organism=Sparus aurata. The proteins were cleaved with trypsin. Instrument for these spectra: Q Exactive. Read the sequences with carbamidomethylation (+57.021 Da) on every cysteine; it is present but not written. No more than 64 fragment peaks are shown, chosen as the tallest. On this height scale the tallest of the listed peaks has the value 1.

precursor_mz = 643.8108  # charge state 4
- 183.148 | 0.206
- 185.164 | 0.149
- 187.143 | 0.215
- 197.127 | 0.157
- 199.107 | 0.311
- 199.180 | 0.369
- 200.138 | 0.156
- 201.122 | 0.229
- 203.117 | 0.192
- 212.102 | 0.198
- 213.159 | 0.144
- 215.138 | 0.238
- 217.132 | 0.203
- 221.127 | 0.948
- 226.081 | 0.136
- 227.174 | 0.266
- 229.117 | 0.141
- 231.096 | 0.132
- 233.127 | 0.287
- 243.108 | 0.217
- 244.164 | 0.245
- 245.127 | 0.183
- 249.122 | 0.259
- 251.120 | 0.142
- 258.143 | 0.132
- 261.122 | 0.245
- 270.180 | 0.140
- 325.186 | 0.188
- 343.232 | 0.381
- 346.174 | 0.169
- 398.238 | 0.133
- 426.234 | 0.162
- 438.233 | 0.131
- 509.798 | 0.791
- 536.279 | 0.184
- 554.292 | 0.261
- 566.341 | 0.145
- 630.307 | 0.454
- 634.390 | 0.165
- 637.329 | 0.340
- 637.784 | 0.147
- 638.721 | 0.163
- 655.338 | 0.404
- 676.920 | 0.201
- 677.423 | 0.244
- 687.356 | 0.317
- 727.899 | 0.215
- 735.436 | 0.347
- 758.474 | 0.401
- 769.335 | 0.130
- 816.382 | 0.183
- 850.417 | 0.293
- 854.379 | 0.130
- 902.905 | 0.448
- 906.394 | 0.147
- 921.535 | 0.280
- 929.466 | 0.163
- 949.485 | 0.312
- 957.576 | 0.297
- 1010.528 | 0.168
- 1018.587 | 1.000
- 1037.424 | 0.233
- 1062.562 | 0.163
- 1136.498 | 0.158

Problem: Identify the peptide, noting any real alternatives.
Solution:
  TPNLQTIPFTWHVMHSEDYQK (0.99)

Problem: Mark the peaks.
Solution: y3 438.233; y6 769.335; y7 906.394; y8 1037.424; y9 1136.498; y13²⁺ 854.379; y14²⁺ 902.905; b2 199.107; b4 426.234; b5 554.292; b6 655.338; y2-NH3 258.143; b5-H2O 536.279; b6-H2O 637.329; a4 398.238

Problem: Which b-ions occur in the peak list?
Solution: b2, b4, b5 and b6.

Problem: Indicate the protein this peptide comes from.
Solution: Histamine N-methyltransferase (hnmt, A0A671XNE4), residues 353 to 373.